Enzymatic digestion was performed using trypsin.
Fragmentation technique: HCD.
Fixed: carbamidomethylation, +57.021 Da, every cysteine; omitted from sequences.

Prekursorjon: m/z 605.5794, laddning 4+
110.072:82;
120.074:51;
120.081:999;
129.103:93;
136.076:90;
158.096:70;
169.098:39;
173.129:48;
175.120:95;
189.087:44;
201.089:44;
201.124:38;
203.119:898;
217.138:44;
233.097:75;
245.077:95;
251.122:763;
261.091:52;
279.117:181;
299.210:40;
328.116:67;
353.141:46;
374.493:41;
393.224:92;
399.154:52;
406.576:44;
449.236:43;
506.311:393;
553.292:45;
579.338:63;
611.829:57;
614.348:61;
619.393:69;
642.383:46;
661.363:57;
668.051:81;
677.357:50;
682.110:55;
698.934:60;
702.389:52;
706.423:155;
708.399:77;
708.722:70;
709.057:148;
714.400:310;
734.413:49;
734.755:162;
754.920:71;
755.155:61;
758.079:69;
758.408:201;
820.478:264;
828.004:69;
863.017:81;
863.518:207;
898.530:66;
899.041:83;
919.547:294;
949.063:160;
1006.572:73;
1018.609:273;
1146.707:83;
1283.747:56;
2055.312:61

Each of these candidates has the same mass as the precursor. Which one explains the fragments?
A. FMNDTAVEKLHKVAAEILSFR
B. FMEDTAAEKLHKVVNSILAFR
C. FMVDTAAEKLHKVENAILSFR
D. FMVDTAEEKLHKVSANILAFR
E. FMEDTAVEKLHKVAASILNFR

The answer is B.

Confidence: 0.99
Annotation: 110.072 -> H immonium | 120.081 -> F immonium | 173.129 -> SI-CO internal | 175.120 -> y1 | 201.089 -> AE internal | 201.124 -> SI internal | 233.097 -> ME-CO internal | 245.077 -> ED internal | 251.122 -> a2 | 261.091 -> ME internal | 279.117 -> b2 | 393.224 -> y3 | 506.311 -> y4 | 619.393 -> y5 | 642.383 -> y11++ | 698.934 -> y12++ | 706.423 -> y6 | 714.400 -> y19+++ | 758.079 -> y20+++ | 820.478 -> y7 | 863.017 -> y15++ | 898.530 -> y16++ | 919.547 -> y8 | 949.063 -> y17++ | 1006.572 -> y18++ | 1018.609 -> y9 | 1146.707 -> y10 | 1283.747 -> y11